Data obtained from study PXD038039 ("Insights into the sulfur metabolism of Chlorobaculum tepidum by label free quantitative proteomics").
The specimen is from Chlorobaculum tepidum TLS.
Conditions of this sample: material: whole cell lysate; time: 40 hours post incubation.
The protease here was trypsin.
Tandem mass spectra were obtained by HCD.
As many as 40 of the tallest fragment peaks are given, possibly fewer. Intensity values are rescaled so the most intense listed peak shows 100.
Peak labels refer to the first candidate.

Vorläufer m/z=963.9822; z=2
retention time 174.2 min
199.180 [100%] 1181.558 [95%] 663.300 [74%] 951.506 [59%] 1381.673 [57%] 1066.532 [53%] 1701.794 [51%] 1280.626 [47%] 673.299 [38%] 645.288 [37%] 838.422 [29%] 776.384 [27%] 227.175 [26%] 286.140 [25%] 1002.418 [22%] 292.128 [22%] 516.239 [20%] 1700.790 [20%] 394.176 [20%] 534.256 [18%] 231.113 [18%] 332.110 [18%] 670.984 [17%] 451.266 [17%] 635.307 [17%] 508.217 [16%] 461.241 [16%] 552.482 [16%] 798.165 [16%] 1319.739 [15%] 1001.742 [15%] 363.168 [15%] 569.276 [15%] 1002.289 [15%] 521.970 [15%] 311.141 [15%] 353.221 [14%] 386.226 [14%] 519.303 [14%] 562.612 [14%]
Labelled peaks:
451.266: y3 +YIR
838.422: y6 +SNW
951.506: y7 +L
1066.532: y8 +D
1181.558: y9 +D
1280.626: y10 +V
1381.673: y11 +T
1700.790: y14 +GDF
227.175: b2 +LI
199.180: a2
286.140: int IGD
Call: LIGDFTVDDLSNWYIR (99%)
Chemical formula: C89H131N21O27
Share of listed intensity explained: 46%
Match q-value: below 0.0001
Source protein: Isoleucine--tRNA ligase (ileS, Q8KFL5)
Position in protein: 740-755
Observed mass: 1925.950 Da
Order taken from the database: G3-F5, S11-W13, Y14-R16